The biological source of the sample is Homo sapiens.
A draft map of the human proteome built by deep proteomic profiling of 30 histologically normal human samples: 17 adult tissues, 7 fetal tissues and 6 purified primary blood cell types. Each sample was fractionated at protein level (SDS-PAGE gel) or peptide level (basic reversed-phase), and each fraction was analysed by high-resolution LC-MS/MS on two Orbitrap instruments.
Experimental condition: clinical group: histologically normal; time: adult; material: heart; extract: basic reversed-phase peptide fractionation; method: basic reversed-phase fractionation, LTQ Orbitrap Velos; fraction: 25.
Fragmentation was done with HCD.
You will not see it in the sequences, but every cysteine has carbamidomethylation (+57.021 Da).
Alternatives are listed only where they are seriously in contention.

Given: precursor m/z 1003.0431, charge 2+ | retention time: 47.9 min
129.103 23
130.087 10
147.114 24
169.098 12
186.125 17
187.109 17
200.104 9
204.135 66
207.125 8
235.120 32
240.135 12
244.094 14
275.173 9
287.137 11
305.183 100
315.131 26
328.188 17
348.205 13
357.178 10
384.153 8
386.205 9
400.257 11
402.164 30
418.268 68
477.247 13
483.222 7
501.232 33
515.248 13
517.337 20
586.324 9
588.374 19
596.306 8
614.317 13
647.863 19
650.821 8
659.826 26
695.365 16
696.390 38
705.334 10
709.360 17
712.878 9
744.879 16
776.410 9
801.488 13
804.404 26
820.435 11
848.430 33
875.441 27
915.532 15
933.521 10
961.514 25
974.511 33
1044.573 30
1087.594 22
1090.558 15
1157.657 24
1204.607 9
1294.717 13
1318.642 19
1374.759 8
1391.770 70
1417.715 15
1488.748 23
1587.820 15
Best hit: VSAQDLPHIENGGVAVLTGK, 0.99
Chemical formula: C87H145N25O29
Theoretical neutral mass: 2004.0640 Da
Precursor error: +3.8 ppm
Backbone bonds with an ion: 16 of 19
Species: Homo sapiens
Precursor neutral mass: 2004.072 Da
Identified fragments: 129.103 [y1-H2O], 130.087 [y1-NH3], 147.114 [y1], 169.098 [b2-H2O], 186.125 [y2-H2O], 187.109 [b2], 200.104 [internal AQ], 204.135 [y2], 207.125 [internal PH-CO], 235.120 [internal PH], 240.135 [b3-H2O], 244.094 [internal QD], 287.137 [internal SAQ], 305.183 [y3], 315.131 [internal AQD], 348.205 [internal LPH], 357.178 [internal QDL], 386.205 [b4], 400.257 [y4-H2O], 402.164 [internal SAQD], 418.268 [y4], 477.247 [internal PHIE], 483.222 [b5-H2O], 501.232 [b5], 517.337 [y5], 586.324 [a6], 588.374 [y6], 596.306 [b6-H2O], 614.317 [b6], 647.863 [y13^2], 650.821 [b13-H2O^2], 659.826 [b13^2], 696.390 [y14^2], 709.360 [b14^2], 744.879 [b15^2], 801.488 [y9], 820.435 [a8], 848.430 [b8], 915.532 [y10], 933.521 [a9], 961.514 [b9], 1044.573 [y11], 1090.558 [b10], 1157.657 [y12], 1204.607 [b11], 1294.717 [y13], 1318.642 [b13], 1391.770 [y14], 1417.715 [b14], 1488.748 [b15], 1587.820 [b16]